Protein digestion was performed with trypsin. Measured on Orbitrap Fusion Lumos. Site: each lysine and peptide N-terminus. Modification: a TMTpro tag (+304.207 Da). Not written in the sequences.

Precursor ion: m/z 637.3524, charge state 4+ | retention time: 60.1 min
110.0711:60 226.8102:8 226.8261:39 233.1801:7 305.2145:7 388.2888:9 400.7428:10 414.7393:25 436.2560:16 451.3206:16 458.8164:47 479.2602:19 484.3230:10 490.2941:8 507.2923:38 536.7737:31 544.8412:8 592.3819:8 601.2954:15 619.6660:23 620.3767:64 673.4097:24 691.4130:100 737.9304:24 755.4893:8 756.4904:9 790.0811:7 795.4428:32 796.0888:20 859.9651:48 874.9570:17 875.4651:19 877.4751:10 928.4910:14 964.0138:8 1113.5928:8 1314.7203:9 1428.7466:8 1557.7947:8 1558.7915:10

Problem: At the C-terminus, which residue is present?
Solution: Arginine (R)

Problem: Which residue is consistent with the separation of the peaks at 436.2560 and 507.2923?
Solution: For a gap of 71.0363, the match is alanine (A), with residue mass 71.0371.

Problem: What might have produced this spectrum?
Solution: MALAHEDESGIGDKPLVR - 0.99

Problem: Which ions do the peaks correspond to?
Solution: {"110.0711": "immonium H", "305.2145": "intact tag", "414.7393": "b(5)^2", "436.2560": "b(1)", "458.8164": "y(5)^2", "479.2602": "b(6)^2", "484.3230": "y(4)", "507.2923": "b(2)", "536.7737": "b(7)^2", "544.8412": "y(7)^2", "592.3819": "a(3)", "601.2954": "b(8)^2", "620.3767": "b(3)", "673.4097": "y(10)^2", "691.4130": "b(4)", "737.9304": "y(11)^2", "795.4428": "y(12)^2", "859.9651": "y(13)^2", "928.4910": "y(14)^2", "964.0138": "y(15)^2"}

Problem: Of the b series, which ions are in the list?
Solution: b1, b2, b3, b4, b5, b6, b7 and b8.

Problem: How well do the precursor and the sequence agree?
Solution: By calculation the m/z is 637.3528, which means an error of -0.6 ppm.